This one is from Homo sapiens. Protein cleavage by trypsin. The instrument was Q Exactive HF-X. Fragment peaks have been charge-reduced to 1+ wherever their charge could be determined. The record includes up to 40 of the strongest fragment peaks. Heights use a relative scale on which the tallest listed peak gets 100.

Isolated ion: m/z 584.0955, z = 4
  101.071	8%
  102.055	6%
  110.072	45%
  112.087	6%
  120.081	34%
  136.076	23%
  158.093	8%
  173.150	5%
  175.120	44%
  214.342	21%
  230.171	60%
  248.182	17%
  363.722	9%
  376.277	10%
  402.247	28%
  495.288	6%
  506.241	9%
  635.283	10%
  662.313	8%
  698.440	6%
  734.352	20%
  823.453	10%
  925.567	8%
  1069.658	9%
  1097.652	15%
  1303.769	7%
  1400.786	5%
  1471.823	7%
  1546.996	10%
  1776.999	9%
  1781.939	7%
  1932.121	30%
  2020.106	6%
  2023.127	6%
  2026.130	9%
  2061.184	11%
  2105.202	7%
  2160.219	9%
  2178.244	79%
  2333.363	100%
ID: [+229.1629]-SGEMIK[+229.1629]K[+229.1629]IQNDAGVR [weak, 60%]; alternatively something else [weak, 40%]
Observed mass: 2332.353 Da
Annotated peaks:
  101.071	8% <immonium Q>
  102.055	6% <immonium E>
  110.072	45% <unknown>
  112.087	6% <immonium R-NH3>
  120.081	34% <unknown>
  136.076	23% <unknown>
  158.093	8% <y1-NH3>
  173.150	5% <unknown>
  175.120	44% <y1>
  214.342	21% <unknown>
  230.171	60% <intact tag>
  248.182	17% <unknown>
  363.722	9% <unknown>
  376.277	10% <unknown>
  402.247	28% <y4>
  495.288	6% <unknown>
  506.241	9% <unknown>
  635.283	10% <unknown>
  662.313	8% <unknown>
  698.440	6% <unknown>
  734.352	20% <unknown>
  823.453	10% <unknown>
  925.567	8% <unknown>
  1069.658	9% <unknown>
  1097.652	15% <unknown>
  1303.769	7% <unknown>
  1400.786	5% <unknown>
  1471.823	7% <unknown>
  1546.996	10% <unknown>
  1776.999	9% <unknown>
  1781.939	7% <unknown>
  1932.121	30% <b11>
  2020.106	6% <unknown>
  2023.127	6% <unknown>
  2026.130	9% <unknown>
  2061.184	11% <unknown>
  2105.202	7% <unknown>
  2160.219	9% <unknown>
  2178.244	79% <unknown>
  2333.363	100% <p>